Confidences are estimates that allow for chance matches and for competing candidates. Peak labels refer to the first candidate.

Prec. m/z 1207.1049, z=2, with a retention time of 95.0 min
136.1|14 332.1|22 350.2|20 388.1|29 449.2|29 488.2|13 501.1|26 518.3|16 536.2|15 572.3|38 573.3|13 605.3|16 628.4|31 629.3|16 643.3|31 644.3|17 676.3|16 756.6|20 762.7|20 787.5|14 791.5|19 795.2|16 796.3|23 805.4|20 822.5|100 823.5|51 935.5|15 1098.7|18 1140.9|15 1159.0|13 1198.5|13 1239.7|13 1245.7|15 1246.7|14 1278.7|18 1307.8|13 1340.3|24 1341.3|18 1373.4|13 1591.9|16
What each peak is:
136.1: imm(Y)
332.1: b3-18
350.2: b3
449.2: b4
518.3: b5-18
536.2: b5
605.3: b6-18
796.3: y13^2
805.4: b8-18 or y7-17
822.5: y7
823.5: y7 iso1
935.5: y8
1098.7: y9
1245.7: y10
1246.7: y10 iso1
1591.9: b14
Rank 1: DSFVSSSLPTFFYIPHQEALK 90%
Modified residues: none
Elemental formula: C114H165N25O33
Calculated monoisotopic mass: 2412.2002 Da
Precursor mass error: -2.0 ppm
Explained intensity: 47%
Cleavages seen: 8 of 20
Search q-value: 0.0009
Protein: Unconventional myosin-IXa (Myo9a, Q8C170)
Residues: 1419-1439
Organism: Mus musculus

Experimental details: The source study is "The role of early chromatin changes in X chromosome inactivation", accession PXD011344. Sample species: Mus musculus. The sample: strain: TX1072 female embryonic stem cell line or derived clone; material: embryonic stem cell nuclear extract; extract: anti-FLAG immunoprecipitation, on-bead digest. The digest was prepared with trypsin. Measured on Orbitrap Fusion (HCD). MS2 resolution: low (0.5 m/z tolerance).